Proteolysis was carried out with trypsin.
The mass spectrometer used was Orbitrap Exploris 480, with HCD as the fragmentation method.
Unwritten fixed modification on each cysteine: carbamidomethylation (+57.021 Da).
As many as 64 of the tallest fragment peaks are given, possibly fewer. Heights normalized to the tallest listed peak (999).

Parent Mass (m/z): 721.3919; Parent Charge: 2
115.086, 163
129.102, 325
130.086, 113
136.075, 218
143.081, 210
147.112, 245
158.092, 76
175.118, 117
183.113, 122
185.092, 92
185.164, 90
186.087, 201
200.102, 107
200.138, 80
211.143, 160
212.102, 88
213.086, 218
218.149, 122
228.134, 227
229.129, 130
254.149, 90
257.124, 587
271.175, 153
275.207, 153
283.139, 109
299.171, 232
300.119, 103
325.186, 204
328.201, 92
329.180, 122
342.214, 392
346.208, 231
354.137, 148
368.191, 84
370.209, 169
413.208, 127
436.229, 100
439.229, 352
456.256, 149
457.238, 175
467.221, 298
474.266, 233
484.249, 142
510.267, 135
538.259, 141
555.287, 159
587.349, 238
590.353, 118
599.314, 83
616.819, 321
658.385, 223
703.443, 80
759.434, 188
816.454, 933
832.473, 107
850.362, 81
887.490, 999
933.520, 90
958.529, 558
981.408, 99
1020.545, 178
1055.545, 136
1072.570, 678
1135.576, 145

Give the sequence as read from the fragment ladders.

In neutral form, the 2+ precursor at m/z 721.3919 has a mass of 1440.769 Da.

Here is the y series, read from the C-terminus and starting from water plus a proton (19.018):
y1 147.112: +128.094 = K
y2 218.149: +71.037 = A
y3 346.208: +128.059 = Q
y4 474.266: +128.058 = Q
y5 587.349: +113.083 = L/I
y6 658.385: +71.036 = A
y7 759.434: +101.049 = T
y8 816.454: +57.020 = G
y9 887.490: +71.036 = A
y10 958.529: +71.039 = A
y11 1072.570: +114.041 = N
From the final y ion to the whole peptide (MH+): 369.21 = an unread stretch

Reading the b ions from the N-terminus, with a proton (1.007) as the start:
b2 143.081: +142.074 = maybe A + A
b3 200.102: +57.021 = G
b4 257.124: +57.022 = G
b5 370.209: +113.085 = L/I
b6 484.249: +114.040 = N
b7 555.287: +71.038 = A

So far the sequence reads <142.074>GGLNAAGTALQQAK, with masses in place of the unread parts. I and L are not distinguished.

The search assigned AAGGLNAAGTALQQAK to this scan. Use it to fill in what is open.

AA accounts for the 142.074 gap (calc. 142.074).
The peptide's calculated mass is 1440.768 Da.

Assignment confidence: very strong
Peaks accounted for: 115.086 a2 | 129.102 y1-18 | 130.086 y1-17 | 143.081 b2 | 147.112 y1 | 158.092 int NA-28 | 186.087 int NA | 200.102 b3 | 200.138 y2-18 | 218.149 y2 | 228.134 int LN | 229.129 a4 | 257.124 b4 | 299.171 int LNA | 329.180 y3-17 | 342.214 a5 | 346.208 y3 | 370.209 b5 | 456.256 y4-18 | 457.238 y4-17 | 467.221 b6-17 | 474.266 y4 | 484.249 b6 | 538.259 b7-17 | 555.287 b7 | 587.349 y5 | 658.385 y6 | 759.434 y7 | 816.454 y8 | 887.490 y9 | 958.529 y10 | 1055.545 y11-17 | 1072.570 y11